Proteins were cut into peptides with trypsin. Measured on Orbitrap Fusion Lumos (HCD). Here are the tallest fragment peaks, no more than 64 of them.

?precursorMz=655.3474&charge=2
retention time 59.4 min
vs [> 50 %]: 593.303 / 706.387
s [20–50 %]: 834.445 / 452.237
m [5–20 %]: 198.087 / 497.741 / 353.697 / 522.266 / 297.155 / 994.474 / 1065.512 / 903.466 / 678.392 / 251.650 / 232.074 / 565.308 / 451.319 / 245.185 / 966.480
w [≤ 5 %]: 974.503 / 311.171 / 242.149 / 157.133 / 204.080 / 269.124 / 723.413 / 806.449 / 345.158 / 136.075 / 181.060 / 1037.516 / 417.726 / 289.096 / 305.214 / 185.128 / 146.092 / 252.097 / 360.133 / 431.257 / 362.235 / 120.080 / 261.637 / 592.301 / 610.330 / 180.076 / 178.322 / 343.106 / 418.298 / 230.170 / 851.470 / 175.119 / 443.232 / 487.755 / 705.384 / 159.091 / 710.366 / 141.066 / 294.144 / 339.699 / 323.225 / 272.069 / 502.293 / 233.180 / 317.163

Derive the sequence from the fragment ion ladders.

The precursor sits at m/z 655.3474 with charge 2+, so the neutral mass is 1308.680 Da.

b ladder, starting at 1.007 for a proton, read from the N-terminus:
b1 362.235: +361.228 = G with the terminal +304.21
b2 522.266: +160.031 = C(+57.02)
b3 593.303: +71.037 = A
b4 706.387: +113.084 = L/I
b5 834.445: +128.058 = Q
b6 994.474: +160.029 = C(+57.02)
b7 1065.512: +71.038 = A
Difference between MH+ less water and the last b ion: 226.16 = perhaps L/I + L/I

These steps get as far as (+304.21)-GC(+57.02)ALQC(+57.02)A(226.16 Da), leaving the gaps open. L stands for leucine or isoleucine, which have the same mass.

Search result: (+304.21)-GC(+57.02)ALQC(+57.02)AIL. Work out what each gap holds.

- IL: calculated 226.168, observed 226.16
Its calculated mass is 1308.685 Da, and the precursor gives 1308.680.

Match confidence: 0.99
Peaks accounted for:
- b3, 593.303
- b4, 706.387
- b5, 834.445
- b2, 522.266
- b6, 994.474
- b7, 1065.512
- a4, 678.392
- internal-C(+57.02)A, 232.074
- a3, 565.308
- y2, 245.185
- a6, 966.480
- internal-LQ, 242.149
- internal-AL-CO, 157.133
- internal-C(+57.02)A-CO, 204.080
- a5, 806.449
- internal-C(+57.02)AL, 345.158
- a7, 1037.516
- internal-QC(+57.02), 289.096
- intact tag, 305.214
- internal-AL, 185.128
- internal-QC(+57.02)A, 360.133
- b1, 362.235